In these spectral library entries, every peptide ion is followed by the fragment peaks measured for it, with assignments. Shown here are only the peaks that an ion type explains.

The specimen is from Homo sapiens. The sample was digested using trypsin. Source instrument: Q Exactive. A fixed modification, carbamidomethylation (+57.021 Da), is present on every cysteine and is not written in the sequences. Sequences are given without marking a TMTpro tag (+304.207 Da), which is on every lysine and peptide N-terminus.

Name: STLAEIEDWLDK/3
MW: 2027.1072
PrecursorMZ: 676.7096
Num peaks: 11
358.16 8 int IED
451.32 39 y1+
493.29 4 b2+
566.35 90 y2+
606.38 12 b3+
679.43 49 y3+
806.46 96 b5+
865.51 7 y4+
919.54 26 b6+
1048.58 11 b7+
1163.61 100 b8+
Probability correct: 0.99

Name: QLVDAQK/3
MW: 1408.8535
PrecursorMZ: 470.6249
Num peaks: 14
305.21 17 cleaved tag
328.19 4 int LVD
405.28 5 a1+
433.27 78 b1+
451.32 89 y1+
518.36 5 a2+
546.36 100 b2+
562.35 21 y2-NH3+
579.38 30 y2+
645.42 21 b3+
650.41 7 y3+
760.45 48 b4+
765.44 21 y4+
831.49 7 b5+
Probability correct: 0.99

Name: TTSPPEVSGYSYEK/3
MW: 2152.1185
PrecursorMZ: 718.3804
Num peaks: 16
324.15 28 int PPE
406.26 10 b1+
423.22 9 int PPEV
451.32 79 y1+
566.35 7 a3+
576.33 42 b3-H2O+
580.36 92 y2+
594.34 100 b3+
673.38 7 b4-H2O+
743.42 82 y3+
830.46 89 y4+
917.49 93 b6+
993.52 15 y5+
1016.56 62 b7+
1050.53 27 y6+
1160.61 46 b9+
Probability correct: 0.99

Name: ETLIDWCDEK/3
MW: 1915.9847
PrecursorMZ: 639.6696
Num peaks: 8
451.31 53 y1+
535.30 9 b2+
580.36 24 y2+
648.39 36 b3+
695.39 50 y3+
761.47 24 b4+
855.42 22 y4+
876.50 100 b5+
Probability correct: 0.99